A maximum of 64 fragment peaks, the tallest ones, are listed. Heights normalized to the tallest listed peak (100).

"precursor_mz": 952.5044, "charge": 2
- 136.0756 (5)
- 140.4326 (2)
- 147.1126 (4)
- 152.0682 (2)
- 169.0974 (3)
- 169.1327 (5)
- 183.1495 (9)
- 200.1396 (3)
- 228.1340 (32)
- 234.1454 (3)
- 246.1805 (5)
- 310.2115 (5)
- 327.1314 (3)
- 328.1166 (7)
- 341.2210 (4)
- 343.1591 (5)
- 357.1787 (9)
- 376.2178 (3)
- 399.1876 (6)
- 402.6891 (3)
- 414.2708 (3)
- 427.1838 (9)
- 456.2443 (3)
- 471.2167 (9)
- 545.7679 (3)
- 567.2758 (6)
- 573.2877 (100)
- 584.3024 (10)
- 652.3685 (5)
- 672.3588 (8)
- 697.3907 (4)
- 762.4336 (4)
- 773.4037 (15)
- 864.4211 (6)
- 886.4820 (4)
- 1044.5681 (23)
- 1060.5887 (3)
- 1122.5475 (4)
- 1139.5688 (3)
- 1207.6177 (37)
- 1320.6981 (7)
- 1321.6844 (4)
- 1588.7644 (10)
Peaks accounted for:
mz,ion
147.11,y1
246.18,y2
573.29,y5
672.36,y6
773.40,y7
886.48,y8
1207.62,y11
1320.70,y12
228.13,b2
341.22,b3
456.24,b4
584.30,b5
697.39,b6
567.28,b5-17
200.14,a2
343.16,internal NID
357.18,internal IDQ
427.18,internal VPDD
471.22,internal NIDQ
136.08,Imm-Y
Peptide candidates:
1) INIDQLYGTLTVPDDVK | 99%
Mods: none; Chemical formula: C85H138N20O29; Theoretical neutral mass: 1902.9939 Da; Precursor mass error: +0.2 ppm; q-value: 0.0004; From protein: Peptidase family S33 (Fjoh_1717, A5FJ69); Protein positions: 35-51; Order not shown by the fragments: I1-N2, Y7-T9, P13-D15

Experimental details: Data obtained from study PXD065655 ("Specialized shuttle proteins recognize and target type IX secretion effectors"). The origin of the sample is Flavobacterium johnsoniae. Recorded for this sample: strain: CJ1827 (streptomycin-resistant derivative of ATCC 17061); material: cell lysate; medium: Casitone Yeast Extract (CYE); extract: anti-GFP co-immunoprecipitation after DSSO cross-linking. The protein sample was treated with trypsin for digestion. Instrument used: Q Exactive Plus. These are deconvoluted peaks, so an ion of higher charge, the precursor included, can appear at its 1+ m/z.